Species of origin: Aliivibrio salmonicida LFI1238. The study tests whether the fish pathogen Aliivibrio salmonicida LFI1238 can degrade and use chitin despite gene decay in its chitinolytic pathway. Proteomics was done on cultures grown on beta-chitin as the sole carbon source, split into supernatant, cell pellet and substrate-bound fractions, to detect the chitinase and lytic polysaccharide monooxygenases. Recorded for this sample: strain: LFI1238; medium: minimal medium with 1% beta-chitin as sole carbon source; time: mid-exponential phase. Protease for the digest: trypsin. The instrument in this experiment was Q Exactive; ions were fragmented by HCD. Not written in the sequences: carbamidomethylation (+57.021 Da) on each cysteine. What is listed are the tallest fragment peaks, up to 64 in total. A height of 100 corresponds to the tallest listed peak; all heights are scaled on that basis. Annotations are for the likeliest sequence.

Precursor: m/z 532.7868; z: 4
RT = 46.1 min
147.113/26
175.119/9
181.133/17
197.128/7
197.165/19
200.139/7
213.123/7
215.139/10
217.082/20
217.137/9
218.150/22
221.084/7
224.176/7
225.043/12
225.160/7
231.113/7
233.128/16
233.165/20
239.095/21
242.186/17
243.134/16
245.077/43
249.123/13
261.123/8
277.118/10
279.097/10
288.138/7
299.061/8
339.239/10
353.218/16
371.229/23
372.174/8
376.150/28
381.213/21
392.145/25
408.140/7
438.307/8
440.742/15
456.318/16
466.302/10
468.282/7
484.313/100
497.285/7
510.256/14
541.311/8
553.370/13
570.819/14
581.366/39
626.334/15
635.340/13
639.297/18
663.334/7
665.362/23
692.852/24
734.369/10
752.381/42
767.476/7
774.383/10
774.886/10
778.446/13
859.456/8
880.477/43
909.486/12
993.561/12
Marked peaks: y1+ at 147.113, y2+ at 218.150, y3+ at 381.213, y4+ at 510.256, y5+ at 639.297, y6+ at 752.381, y7+ at 880.477, y7++ at 440.742, y8+ at 993.561, y8++ at 497.285, y9++ at 570.819, y10++ at 635.340, y11++ at 692.852, y12++ at 774.383, b2+ at 242.186, b3+ at 371.229, b4+ at 484.313, b5+ at 581.366, b7+ at 859.456, y2-H2O+ at 200.139, y6-H2O+ at 734.369, y10-H2O++ at 626.334, b2-H2O+ at 224.176, b2-NH3+ at 225.160, b3-H2O+ at 353.218, b4-H2O+ at 466.302, a4+ at 456.318, a5+ at 553.370, int LE-CO at 215.139, int DE-CO at 217.082, int PY-CO at 233.128, int LE at 243.134, int DE at 245.077, int EF-CO at 249.123, int PY at 261.123, int EF at 277.118, int YD at 279.097, int LEE at 372.174, int PYD at 376.150, int DEF at 392.145, int YDE at 408.140, y12++ isotope at 774.886
Best hit: KLELPYDEFIKLEEYAK (0.99)
Mass error: +1.9 ppm
Intensity explained: 76%
Cleavages seen: 15 of 16
Protein: Sialic acid synthase NeuB (neuB, B6EHB9)
Protein positions: 73-89
Taxon: Aliivibrio salmonicida
Order not shown by the fragments: K1-L2
Probable co-eluting peptide: GVMLTELFR (2+, m/z 533.29): y1+ at 175.119, b3+ at 288.138, y5+ at 665.362, y6+ at 778.446, y7+ at 909.486